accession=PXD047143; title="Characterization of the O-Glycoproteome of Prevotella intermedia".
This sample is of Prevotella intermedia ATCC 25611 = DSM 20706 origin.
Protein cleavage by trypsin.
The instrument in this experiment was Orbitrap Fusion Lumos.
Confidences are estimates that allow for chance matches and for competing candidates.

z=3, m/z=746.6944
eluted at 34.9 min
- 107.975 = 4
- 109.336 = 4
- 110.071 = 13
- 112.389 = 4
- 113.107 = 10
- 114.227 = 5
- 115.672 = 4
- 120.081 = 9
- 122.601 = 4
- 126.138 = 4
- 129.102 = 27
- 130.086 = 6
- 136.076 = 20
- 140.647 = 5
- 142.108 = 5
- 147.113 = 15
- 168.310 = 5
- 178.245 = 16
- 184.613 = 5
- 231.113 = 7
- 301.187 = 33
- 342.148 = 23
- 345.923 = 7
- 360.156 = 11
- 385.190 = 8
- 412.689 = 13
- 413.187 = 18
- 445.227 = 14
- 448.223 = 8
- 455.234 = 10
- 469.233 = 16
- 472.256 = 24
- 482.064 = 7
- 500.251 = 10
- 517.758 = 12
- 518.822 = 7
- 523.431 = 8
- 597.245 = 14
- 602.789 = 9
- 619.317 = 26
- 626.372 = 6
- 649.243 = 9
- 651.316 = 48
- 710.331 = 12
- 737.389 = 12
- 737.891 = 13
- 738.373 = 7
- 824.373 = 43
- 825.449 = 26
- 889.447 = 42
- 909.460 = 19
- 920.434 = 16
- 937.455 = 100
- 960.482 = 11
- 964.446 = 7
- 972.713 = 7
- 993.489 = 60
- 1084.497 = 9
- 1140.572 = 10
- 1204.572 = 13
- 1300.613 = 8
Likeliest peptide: C[+57.0215]GLHEINLPPM[+15.9949]APGSSIM[+15.9949]PGK (99%)
Mods: carbamidomethylation on C1, oxidation on M11 and oxidation on M18
Theoretical neutral mass: 2237.0643 Da
Precursor mass error: -1.3 ppm
Matched intensity: 64%
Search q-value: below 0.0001
Observed mass: 2237.061 Da
Peak labels: 110.071: H immonium, 129.102: y1-H2O, 130.086: y1-NH3, 147.113: y1, 301.187: y3, 342.148: int PPM[+15.9949], 412.689: b7 2+, 413.187: int PPM[+15.9949]A, 445.227: y9 2+, 448.223: y4, 455.234: int LPPM[+15.9949], 469.233: b8 2+, 517.758: b9 2+, 597.245: b5, 602.789: y12 2+, 619.317: y13-CH4SO 2+, 651.316: y13 2+, 710.331: b6, 824.373: b7, 825.449: y9-CH4SO, 889.447: y9, 909.460: a8, 920.434: b8-NH3, 937.455: b8, 960.482: y10, 1140.572: y12-CH4SO, 1204.572: y12